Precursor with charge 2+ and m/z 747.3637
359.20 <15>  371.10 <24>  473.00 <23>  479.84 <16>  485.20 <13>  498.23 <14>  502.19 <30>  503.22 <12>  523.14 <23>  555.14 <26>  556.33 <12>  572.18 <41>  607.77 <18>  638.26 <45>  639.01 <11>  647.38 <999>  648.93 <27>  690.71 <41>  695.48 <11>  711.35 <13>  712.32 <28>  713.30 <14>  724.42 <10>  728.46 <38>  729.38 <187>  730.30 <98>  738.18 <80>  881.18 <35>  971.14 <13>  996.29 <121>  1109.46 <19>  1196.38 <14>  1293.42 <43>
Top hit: LSPSIDENDFQTK
Confidence: very strong
Next best: none in contention
PTMs: none
Monoisotopic mass: 1492.7046 Da
Mass error: +5.5 ppm
Share of listed intensity explained: 67%
Cleavages seen: 7 of 12
Protein: Translation initiation factor IF-3 (infC, A0A2T5IQY1)
Neutral mass: 1492.713 Da
Order taken from the database: P3-S4, E7-N8, F10-K13
Identified fragments: 523.14 [y4] | 555.14 [y9²⁺] | 638.26 [y5] | 647.38 [y11²⁺] | 690.71 [y12²⁺] | 738.18 [prec-H2O²⁺] | 881.18 [y7] | 996.29 [y8] | 1293.42 [y11]

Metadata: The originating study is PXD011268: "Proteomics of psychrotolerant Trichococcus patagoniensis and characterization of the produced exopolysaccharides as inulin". Sample organism: Trichococcus patagoniensis. Conditions of this sample: strain: DSM 18806T; material: cells; treatment: growth at 30 °C; extract: French press lysate, in-gel tryptic digest; fraction: gel slice d. Proteolytic enzyme: trypsin. Fragmentation: CID; instrument: LTQ Orbitrap. Low-resolution MS/MS; allow 0.5 m/z on fragment masses.